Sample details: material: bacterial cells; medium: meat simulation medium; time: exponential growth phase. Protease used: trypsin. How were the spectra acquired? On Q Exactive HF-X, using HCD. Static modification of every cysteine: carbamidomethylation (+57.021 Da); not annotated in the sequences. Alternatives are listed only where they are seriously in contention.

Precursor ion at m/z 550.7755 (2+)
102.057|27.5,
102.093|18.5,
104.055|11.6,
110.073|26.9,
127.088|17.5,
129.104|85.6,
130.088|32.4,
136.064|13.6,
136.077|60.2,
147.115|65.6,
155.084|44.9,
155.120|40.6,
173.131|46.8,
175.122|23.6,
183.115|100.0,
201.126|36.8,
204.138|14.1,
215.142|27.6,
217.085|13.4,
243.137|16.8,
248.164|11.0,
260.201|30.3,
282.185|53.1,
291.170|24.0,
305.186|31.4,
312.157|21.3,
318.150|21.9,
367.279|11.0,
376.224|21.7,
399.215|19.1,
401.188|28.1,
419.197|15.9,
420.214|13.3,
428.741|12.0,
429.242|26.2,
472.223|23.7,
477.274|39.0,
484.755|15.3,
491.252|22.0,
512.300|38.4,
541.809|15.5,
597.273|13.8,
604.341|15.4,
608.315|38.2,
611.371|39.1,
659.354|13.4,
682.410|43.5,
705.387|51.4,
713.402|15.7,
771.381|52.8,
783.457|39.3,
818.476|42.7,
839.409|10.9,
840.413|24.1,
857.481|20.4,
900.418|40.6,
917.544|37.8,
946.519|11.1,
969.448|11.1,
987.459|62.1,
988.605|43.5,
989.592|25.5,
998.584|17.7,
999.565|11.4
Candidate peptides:
#1 LSEYMTATGK | 99%
Modified residues: none
Chemical formula: C47H77N11O17S
Calculated mass: 1099.5220 Da
Precursor mass error: +13.2 ppm
Share of listed intensity explained: 42%
Bonds covered: 9 of 9
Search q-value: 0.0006
Order not shown by the fragments: none
Explained peaks:
y1: 147.115
y2: 204.138
y3: 305.186
y4: 376.224
y5: 477.274
y6: 608.315
y7: 771.381
y8: 900.418
y9: 987.459
b2: 201.126
y1-H2O: 129.104
y1-NH3: 130.088
y9-H2O: 969.448
b2-H2O: 183.115
b3-H2O: 312.157
a2: 173.131
Imm-E: 102.057
Imm-M: 104.055
Imm-Y: 136.077